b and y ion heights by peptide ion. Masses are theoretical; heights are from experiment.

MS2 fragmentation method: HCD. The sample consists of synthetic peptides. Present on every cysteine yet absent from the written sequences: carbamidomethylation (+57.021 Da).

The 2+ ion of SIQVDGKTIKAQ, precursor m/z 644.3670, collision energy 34
• 147.076|70 y1
• 201.123|67 b2
• 218.114|55 y2
• 329.182|100 b3
• 346.208|50 y3
• 373.232|9 y7^2
• 428.250|8 b4
• 430.745|7 y8^2
• 459.293|16 y4
• 480.280|10 y9^2
• 543.277|4 b5
• 544.309|34 y10^2
• 560.340|23 y5
• 571.332|5 b11^2
• 600.851|5 y11^2
• 688.435|9 y6
• 728.394|4 b7
• 745.457|34 y7
• 829.441|11 b8
• 860.484|61 y8
• 942.525|14 b9
• 959.552|48 y9
• 1087.611|19 y10
• 1141.658|6 b11

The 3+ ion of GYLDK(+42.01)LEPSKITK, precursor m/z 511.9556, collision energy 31
• 147.113|10 y1
• 221.092|36 b2
• 248.160|17 y2
• 334.176|4 b3
• 337.216|17 y6^2
• 361.245|7 y3
• 458.279|3 y8^2
• 489.340|4 y4
• 543.332|42 y9^2
• 576.372|5 y5
• 600.845|78 y10^2
• 619.309|6 b5
• 657.387|87 y11^2
• 673.424|100 y6
• 732.393|3 b6
• 802.467|40 y7
• 915.551|41 y8
• 1085.656|4 y9
• 1200.683|3 y10

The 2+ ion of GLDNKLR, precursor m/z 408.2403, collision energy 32
• 171.113|26 b2
• 175.119|66 y1
• 265.674|19 y4^2
• 286.140|10 b3
• 288.203|28 y2
• 379.730|19 y6^2
• 416.298|13 y3
• 530.341|43 y4
• 645.368|100 y5

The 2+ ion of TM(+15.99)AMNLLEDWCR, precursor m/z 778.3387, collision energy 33
• 175.119|19 y1
• 249.090|61 b2
• 320.127|66 b3
• 335.150|14 y2
• 451.168|9 b4
• 521.229|64 y3
• 565.211|7 b5
• 636.256|40 y4
• 678.295|9 b6
• 765.298|69 y5
• 791.379|2 b7
• 878.383|100 y6
• 991.467|37 y7
• 1105.510|70 y8
• 1236.550|30 y9
• 1307.587|63 y10

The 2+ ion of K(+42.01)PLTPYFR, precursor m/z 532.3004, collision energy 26
• 175.119|6 y1
• 268.166|34 b2
• 291.655|4 y4^2
• 322.187|2 y2
• 381.250|48 b3
• 447.248|67 y7^2
• 482.297|29 b4
• 485.251|2 y3
• 582.303|100 y4
• 683.351|64 y5
• 742.413|2 b6
• 796.435|72 y6
• 889.482|2 b7
• 893.488|98 y7

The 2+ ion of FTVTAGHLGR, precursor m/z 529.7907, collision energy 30
• 175.119|6 y1
• 232.140|7 y2
• 249.123|34 b2
• 270.156|2 y5^2
• 305.675|6 y6^2
• 345.224|5 y3
• 356.198|25 y7^2
• 405.733|32 y8^2
• 449.239|4 b4
• 456.257|19 y9^2
• 482.283|8 y4
• 539.305|49 y5
• 610.342|49 y6
• 711.390|100 y7
• 714.357|1 b7
• 810.458|57 y8
• 911.506|11 y9